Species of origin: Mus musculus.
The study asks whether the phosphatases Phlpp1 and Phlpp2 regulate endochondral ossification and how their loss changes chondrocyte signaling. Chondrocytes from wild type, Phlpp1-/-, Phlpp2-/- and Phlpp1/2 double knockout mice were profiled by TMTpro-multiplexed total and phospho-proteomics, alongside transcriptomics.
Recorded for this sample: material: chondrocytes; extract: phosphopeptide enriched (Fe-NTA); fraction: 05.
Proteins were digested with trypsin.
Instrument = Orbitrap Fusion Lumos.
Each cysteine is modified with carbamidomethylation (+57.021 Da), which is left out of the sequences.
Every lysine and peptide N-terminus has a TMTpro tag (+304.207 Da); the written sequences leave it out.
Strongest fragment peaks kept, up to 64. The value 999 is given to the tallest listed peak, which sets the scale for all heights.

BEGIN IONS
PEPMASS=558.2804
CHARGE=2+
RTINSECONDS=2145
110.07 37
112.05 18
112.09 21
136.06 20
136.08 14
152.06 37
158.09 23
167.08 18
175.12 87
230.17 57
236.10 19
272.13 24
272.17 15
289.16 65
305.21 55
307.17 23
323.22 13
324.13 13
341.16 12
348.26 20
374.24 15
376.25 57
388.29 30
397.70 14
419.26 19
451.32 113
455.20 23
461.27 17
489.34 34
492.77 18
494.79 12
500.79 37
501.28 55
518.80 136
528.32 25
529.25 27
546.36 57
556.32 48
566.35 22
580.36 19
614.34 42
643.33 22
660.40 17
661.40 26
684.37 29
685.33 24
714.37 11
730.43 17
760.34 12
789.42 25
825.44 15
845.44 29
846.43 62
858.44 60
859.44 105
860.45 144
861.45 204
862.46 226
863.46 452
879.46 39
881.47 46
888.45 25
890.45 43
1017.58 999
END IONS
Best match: ALGNS(ph)NR [probable]
Molecular formula: C36[13C]7H76N13[15N]2O17P
Theoretical neutral mass: 1114.5457 Da
Mass error: +0.5 ppm
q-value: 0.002
Protein's organism: Mus musculus
Precursor neutral mass: 1114.546 Da
Assignments: y1 +R (175.12) | y2 +N (289.16) | b1 +A (376.25) | b2 +L (489.34) | b3 +G (546.36) | b4 +N (660.40) | y1-NH3 (158.09) | y2-NH3 (272.13) | y5-H3PO4 (529.25) | a1 (348.26) | imm. R-NH3 (112.09) | tag ion (305.21)